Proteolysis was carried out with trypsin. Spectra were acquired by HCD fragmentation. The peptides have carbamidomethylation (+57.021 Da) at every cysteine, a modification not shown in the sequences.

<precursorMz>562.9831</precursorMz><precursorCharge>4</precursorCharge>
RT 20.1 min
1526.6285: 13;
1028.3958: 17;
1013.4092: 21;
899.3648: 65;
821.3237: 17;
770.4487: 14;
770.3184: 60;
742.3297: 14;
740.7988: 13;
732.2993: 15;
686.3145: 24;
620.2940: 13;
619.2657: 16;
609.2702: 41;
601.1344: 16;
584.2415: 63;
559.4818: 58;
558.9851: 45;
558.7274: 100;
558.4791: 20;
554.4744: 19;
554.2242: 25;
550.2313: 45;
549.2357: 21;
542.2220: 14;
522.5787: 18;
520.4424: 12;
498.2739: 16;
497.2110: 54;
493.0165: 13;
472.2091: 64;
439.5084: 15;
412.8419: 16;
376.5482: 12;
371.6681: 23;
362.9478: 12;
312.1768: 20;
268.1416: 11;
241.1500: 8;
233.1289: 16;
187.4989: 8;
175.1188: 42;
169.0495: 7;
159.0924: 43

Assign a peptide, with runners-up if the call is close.
[-17.0265]-QRNDSWENHTTCQHCHR
Match probability: 0.99

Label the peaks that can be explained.
159.0924 → immonium W
175.1188 → y1
268.1416 → b2
312.1768 → y2
412.8419 → y9 3+
472.2091 → y3
497.2110 → b4
550.2313 → y8 2+
558.4791 → parent-H2O 4+
558.7274 → parent-NH3 4+
584.2415 → b5
609.2702 → y4
742.3297 → a6
770.3184 → b6
899.3648 → b7
1013.4092 → b8

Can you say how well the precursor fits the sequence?
Expected m/z 562.9832; deviation -0.1 ppm.

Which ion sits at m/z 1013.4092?
The signal at m/z 1013.4092 is annotated b8: the first 8 residues (QRNDSWEN), charge 1+.

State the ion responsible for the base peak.
For m/z 558.7274, the assignment is parent-NH3 4+: the whole peptide after loss of ammonia.

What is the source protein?
Zinc finger protein 280B (ZNF280B, Q86YH2), residues 334 to 350.